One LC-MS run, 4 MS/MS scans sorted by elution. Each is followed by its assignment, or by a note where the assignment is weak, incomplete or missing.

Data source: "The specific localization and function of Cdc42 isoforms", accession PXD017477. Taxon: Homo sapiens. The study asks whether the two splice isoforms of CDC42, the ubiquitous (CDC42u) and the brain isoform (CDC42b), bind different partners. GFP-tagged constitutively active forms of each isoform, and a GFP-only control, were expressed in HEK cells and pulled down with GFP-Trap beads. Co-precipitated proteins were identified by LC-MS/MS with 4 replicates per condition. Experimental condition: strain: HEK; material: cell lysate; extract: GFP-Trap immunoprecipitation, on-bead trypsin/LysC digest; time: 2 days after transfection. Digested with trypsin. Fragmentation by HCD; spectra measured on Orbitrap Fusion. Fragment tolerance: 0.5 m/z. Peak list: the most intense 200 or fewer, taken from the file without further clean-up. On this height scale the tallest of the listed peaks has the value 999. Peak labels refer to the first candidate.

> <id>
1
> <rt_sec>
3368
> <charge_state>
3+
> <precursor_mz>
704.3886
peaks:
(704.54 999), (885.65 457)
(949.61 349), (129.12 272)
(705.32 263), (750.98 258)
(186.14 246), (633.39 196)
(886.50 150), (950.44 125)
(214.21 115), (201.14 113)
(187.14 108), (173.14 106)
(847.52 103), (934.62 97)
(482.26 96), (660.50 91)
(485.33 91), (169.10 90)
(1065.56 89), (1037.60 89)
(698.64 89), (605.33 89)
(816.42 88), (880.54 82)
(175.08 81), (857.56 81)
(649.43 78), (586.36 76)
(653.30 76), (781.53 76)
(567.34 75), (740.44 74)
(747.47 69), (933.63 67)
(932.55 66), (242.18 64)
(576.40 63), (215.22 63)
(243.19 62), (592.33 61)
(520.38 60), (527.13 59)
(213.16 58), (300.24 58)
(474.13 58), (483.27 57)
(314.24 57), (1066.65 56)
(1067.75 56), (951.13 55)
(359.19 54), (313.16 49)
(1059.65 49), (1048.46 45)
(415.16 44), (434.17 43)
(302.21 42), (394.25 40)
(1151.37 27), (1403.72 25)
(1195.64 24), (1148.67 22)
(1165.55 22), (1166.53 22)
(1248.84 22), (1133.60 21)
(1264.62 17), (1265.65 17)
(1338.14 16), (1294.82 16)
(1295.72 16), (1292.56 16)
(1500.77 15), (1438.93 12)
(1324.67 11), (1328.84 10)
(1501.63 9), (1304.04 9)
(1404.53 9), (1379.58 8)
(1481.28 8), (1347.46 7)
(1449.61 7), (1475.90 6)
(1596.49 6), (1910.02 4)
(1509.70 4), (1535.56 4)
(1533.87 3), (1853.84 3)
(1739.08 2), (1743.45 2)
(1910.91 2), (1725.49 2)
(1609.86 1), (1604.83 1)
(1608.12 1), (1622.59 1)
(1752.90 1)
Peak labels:
ion	m/z
y1 +R	175.08
y4 +ESE	520.38
y5 +L	633.39
y7 +TL	847.52
y9 +VL	1059.65
y16++	885.65
y17++ +K	949.61
b2 +NV	214.21
b8	880.54
b10++ +GD	527.13
b11++ +V	576.40
b12 +L	1264.62
b11-H2O	1133.60
a2	186.14
a3	314.24
precursor-H2O+++	698.64
b12 isotope	1265.65
Ranked matches:
* NVKGPVREGDVLTLLESER	favoured

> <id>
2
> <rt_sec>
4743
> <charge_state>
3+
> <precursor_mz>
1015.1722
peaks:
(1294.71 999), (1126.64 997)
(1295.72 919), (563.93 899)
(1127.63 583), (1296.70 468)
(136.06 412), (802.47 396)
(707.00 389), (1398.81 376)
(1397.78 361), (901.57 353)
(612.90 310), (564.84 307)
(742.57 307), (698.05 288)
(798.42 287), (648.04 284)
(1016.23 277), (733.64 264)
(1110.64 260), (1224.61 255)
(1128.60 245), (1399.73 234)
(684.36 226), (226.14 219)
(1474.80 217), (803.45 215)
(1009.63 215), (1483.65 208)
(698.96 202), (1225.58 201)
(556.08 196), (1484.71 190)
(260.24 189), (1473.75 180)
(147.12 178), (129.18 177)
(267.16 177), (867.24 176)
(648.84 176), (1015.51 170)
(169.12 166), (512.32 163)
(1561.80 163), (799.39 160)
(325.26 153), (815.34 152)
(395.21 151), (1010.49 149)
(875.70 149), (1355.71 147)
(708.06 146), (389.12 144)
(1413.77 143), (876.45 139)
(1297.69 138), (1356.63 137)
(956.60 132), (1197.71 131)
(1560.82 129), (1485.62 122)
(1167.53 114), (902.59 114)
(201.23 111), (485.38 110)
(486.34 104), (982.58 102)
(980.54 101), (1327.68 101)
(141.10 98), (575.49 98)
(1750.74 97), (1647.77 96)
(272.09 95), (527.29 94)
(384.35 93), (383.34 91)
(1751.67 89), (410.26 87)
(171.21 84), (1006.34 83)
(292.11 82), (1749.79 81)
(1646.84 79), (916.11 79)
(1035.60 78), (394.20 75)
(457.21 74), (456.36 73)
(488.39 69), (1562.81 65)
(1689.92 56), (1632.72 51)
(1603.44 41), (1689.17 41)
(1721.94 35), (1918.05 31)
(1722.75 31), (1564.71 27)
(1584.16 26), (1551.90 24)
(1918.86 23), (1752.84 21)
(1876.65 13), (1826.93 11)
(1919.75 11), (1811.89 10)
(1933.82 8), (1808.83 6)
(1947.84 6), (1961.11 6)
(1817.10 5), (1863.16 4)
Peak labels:
ion	m/z
y1 +K	147.12
y2 +L	260.24
y4 +LL	486.34
y7 +SND	802.47
y8 +V	901.57
y10 +PQ	1126.64
y10++	563.93
y11 +A	1197.71
y12 +P	1294.71
y12++	648.04
y13 +C	1397.78
y14 +Y	1560.82
b3 +RLL	383.34
b4 +E	512.32
b6 +GD	684.36
b8 +GG	798.42
b11 +PNT	1110.64
b11++	556.08
b12 +G	1167.53
b13 +G	1224.61
b13++	612.90
b14 +M	1355.71
b15++ +G	707.00
b16 +A	1483.65
b16++	742.57
b17 +Y	1646.84
b18 +C	1749.79
b18++	875.70
b20 +PA	1918.05
b15-H2O++	698.05
a1 or y1-H2O	129.18
immonium Y	136.06
b8 isotope	799.39
y7 isotope	803.45
y8 isotope	902.59
y10 isotope	1127.63
b13 isotope	1225.58
y12 isotope	1295.72
b14 isotope	1356.63
y13 isotope	1398.81
b16 isotope	1484.71
b17 isotope	1647.77
b18 isotope	1750.74
b20 isotope	1918.86
Ranked matches:
* RLLEGDGGPNTGGMGAYCPAPQVSNDLLLK	probable

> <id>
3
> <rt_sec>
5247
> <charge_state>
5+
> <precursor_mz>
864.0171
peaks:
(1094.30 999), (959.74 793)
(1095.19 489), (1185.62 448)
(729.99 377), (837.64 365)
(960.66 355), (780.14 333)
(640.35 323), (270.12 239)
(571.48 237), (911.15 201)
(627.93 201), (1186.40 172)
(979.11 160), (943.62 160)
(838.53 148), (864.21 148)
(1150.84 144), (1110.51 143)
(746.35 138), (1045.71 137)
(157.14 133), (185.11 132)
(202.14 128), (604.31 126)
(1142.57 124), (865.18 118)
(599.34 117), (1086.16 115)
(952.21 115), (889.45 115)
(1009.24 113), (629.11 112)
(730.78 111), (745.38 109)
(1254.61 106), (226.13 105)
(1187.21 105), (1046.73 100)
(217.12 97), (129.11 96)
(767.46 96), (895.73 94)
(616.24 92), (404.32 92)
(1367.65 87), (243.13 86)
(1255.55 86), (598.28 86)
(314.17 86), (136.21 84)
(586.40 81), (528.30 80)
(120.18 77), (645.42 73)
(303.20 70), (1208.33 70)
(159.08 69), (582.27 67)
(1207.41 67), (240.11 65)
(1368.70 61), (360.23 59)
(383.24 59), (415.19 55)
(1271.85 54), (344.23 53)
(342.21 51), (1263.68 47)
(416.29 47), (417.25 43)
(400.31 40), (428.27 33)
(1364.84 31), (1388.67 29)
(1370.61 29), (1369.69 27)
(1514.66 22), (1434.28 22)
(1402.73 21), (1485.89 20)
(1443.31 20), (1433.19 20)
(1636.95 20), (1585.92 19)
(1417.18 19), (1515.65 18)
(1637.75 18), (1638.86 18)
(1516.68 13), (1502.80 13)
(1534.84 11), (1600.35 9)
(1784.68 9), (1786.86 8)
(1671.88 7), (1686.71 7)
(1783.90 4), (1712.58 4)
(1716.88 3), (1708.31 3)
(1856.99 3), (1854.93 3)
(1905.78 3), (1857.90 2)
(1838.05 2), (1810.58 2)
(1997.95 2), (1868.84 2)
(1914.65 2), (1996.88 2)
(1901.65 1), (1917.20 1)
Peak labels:
ion	m/z
y3 +TRK	404.32
y5 +AE	604.31
y14++	780.14
y15++ +D	837.64
y16++ +F	911.15
y17++ +P	959.74
y19++ +GD	1045.71
y20++ +P	1094.30
y20+++	729.99
y21++ +L	1150.84
y21+++	767.46
y22++ +I	1207.41
y29+++	1110.51
y31+++ +PQ	1185.62
b2 +SN	202.14
b4 +TG	360.23
b7 +GQA	616.24
b18++	1009.24
b21++ +LPG	1142.57
y1-H2O	129.11
y5-H2O	586.40
b2-NH3	185.11
b4-H2O	342.21
b5-NH3	400.31
b6-NH3	528.30
b7-H2O	598.28
b7-NH3	599.34
b8-H2O	745.38
b8-NH3	746.35
b25-H2O++	1370.61
b28-H2O++	1514.66
immonium F	120.18
immonium W	159.08
Ranked matches:
* SNTGGQAFPQCVFDHWQILPGDPFDNSSRPSQVVAETRK	probable

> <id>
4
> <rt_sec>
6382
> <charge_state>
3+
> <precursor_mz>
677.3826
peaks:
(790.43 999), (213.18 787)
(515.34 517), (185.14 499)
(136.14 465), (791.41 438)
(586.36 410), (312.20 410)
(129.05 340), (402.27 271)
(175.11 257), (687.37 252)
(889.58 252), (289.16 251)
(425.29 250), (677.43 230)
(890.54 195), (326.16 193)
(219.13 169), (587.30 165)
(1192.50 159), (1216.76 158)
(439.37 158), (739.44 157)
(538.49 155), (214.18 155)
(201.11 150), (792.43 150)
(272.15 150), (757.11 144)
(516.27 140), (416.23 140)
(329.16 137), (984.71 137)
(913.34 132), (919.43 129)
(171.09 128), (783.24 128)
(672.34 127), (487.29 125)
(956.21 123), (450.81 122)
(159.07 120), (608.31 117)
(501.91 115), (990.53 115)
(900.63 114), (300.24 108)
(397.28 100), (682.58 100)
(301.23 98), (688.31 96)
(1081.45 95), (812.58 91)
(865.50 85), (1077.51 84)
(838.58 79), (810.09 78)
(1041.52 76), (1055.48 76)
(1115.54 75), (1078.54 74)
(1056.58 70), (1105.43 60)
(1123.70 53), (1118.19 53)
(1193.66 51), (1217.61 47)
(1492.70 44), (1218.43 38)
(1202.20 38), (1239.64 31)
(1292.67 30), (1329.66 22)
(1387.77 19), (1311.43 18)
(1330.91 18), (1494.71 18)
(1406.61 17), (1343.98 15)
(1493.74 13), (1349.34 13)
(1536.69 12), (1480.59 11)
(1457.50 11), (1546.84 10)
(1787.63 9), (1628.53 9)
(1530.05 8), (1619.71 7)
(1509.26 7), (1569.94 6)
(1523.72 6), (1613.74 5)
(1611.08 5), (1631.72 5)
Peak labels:
ion	m/z
y1 +R	175.11
y2 +N	289.16
y3 +L	402.27
y4 +L	515.34
y5 +A	586.36
y6 +T	687.37
y7 +C	790.43
y8 +V	889.58
y9 +T	990.53
y10 +S	1077.51
y11 +D	1192.50
y15	1492.70
b2 +VL	213.18
b3 +V	312.20
b4 +L	425.29
b5 +L	538.49
b7 +SG	682.58
b8 +G	739.44
b9 +V	838.58
b14++	672.34
y2-NH3	272.15
y18-H2O++	900.63
b12-H2O	1123.70
b19-H2O++	919.43
a2	185.14
a4	397.28
y4 isotope	516.27
y5 isotope	587.30
y6 isotope	688.31
y7 isotope	791.41
y11 isotope	1193.66
y15 isotope	1493.74
Ranked matches:
* VLVLLSGGVDSTVCTALLNR	probable